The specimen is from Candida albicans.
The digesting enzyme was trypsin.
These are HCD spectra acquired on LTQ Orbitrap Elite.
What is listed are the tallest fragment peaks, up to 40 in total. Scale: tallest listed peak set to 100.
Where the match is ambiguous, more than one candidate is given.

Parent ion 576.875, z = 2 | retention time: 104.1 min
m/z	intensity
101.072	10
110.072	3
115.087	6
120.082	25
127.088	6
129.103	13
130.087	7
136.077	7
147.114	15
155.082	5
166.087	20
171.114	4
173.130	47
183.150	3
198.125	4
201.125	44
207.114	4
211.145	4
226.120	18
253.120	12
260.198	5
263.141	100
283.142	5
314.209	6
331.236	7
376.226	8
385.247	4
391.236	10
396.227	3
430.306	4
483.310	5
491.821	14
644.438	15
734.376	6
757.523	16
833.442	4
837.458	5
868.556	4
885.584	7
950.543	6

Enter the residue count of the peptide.
11 residues in total.

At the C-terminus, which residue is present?
It is lysine (K).

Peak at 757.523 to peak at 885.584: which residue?
Observed difference: 128.061. Matching residue: glutamine (Q). Residue mass: 128.059.

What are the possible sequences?
LGPQITLVALK (0.99)

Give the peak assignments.
101.072 → immonium Q
129.103 → y1-H2O
130.087 → y1-NH3
147.114 → y1
171.114 → b2
260.198 → y2
283.142 → GPQ internal
314.209 → y3-NH3
331.236 → y3
385.247 → TLVA internal
396.227 → b4
430.306 → y4
483.310 → y9-NH3^2
491.821 → y9^2
644.438 → y6
757.523 → y7
868.556 → y8-NH3
885.584 → y8

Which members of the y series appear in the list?
y1, y2, y3, y4, y6, y7, y8 and y9.